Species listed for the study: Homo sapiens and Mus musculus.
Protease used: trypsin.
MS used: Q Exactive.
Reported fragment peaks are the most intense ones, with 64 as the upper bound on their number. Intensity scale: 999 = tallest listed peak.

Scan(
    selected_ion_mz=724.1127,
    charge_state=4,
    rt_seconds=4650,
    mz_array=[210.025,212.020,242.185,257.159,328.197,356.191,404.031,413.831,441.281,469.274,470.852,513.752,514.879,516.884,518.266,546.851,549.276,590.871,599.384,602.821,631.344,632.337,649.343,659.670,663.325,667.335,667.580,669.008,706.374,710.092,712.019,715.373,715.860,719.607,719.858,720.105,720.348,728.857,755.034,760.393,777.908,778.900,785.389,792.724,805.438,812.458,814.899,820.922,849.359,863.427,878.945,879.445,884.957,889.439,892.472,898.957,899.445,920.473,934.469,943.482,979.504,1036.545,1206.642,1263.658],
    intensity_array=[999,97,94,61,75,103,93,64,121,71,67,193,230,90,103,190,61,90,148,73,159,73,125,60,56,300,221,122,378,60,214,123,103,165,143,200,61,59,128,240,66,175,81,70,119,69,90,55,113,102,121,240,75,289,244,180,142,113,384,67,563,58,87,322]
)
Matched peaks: [(518.266, "y4"), (631.344, "y5"), (760.393, "y6"), (889.439, "y7"), (513.752, "y8++"), (549.276, "y9++"), (785.389, "b7"), (728.857, "b13++"), (863.427, "b16++"), (898.957, "b17++"), (934.469, "b18++"), (669.008, "b19+++"), (712.019, "b20+++"), (755.034, "b21+++"), (792.724, "b22+++"), (663.325, "b12-NH3++"), (720.348, "b13-NH3++"), (719.607, "prec-H2O++++"), (719.858, "prec-NH3++++"), (720.105, "prec-NH3++++ isotope")]
Putative peptide: LDNARQSAERNSNLVGAAHEELQQSR - very likely, 90%
Modified residues: none
Elemental formula: C116H193N43O44
Calculated monoisotopic mass: 2892.4187 Da
Mass error: +1.0 ppm
Matched intensity: 31%
Backbone bonds with an ion: 9 of 25
Precursor neutral mass: 2892.422 Da
Residues whose order the peaks leave open: L1-S7, A8-N13, L14-G16, Q23-R26